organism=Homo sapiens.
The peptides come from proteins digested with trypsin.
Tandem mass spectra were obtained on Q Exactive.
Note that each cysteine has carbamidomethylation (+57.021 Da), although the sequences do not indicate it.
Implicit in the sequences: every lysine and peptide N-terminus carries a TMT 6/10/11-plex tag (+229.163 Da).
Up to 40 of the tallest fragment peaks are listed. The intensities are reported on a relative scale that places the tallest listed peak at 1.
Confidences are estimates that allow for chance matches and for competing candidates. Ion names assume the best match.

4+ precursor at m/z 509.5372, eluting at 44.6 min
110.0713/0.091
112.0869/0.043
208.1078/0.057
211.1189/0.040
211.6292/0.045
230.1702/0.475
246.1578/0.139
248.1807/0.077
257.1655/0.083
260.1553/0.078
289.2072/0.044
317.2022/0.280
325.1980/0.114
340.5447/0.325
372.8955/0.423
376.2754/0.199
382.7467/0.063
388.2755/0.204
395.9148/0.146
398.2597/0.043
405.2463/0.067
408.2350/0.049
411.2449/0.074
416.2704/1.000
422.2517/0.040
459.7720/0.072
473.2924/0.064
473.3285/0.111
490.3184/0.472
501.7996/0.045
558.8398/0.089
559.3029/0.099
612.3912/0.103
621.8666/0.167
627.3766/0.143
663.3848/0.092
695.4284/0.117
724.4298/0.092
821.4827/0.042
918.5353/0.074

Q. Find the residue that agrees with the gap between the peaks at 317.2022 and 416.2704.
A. Peak-to-peak difference 99.0682; matches valine (V), residue mass 99.0684.

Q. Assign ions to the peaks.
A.
  376.2754 y1 +K
  490.3184 y2 +N
  627.3766 y3 +H
  724.4298 y4 +P
  821.4827 y5 +P
  411.2449 y5^2
  918.5353 y6 +P
  459.7720 y6^2
  621.8666 y9^2 +PAR
  317.2022 b1 +S
  416.2704 b2 +V
  612.3912 b4 +PV
  559.3029 b8^2
  473.2924 y2-17
  663.3848 y10-98^2
  398.2597 b2-18
  695.4284 b5-98
  558.8398 b9-98^2
  289.2072 a1
  388.2755 a2
  325.1980 internal-PAR
  422.2517 internal-PARP
  110.0713 Imm-H
  112.0869 Imm-R-17
  230.1702 tag ion

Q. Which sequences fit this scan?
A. SVPVT(+79.97)PARPPPHNK
Conf.: 99%

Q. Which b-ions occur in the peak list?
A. b1, b2, b4 and b8.